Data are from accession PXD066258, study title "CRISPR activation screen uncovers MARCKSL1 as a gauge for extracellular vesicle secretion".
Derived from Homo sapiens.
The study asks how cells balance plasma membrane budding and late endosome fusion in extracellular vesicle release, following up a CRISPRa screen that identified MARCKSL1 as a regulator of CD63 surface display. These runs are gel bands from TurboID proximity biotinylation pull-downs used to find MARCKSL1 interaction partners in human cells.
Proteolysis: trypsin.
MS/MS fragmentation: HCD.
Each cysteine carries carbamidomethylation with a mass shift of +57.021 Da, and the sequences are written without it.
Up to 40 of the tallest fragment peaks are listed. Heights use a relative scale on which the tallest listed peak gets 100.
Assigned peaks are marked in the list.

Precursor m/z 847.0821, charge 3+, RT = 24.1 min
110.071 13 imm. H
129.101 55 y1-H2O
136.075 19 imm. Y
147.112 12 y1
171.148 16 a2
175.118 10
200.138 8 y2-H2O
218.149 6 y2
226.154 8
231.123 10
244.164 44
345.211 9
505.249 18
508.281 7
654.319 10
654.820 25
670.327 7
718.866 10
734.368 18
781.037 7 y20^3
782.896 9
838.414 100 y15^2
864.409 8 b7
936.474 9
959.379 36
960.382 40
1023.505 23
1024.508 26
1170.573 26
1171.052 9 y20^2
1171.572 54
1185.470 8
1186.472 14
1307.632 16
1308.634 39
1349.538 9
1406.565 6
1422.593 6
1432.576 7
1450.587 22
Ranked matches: {"VVPCRHDWHQTGGEVTISVYAK": "60%"}
Neutral mass: 2538.224 Da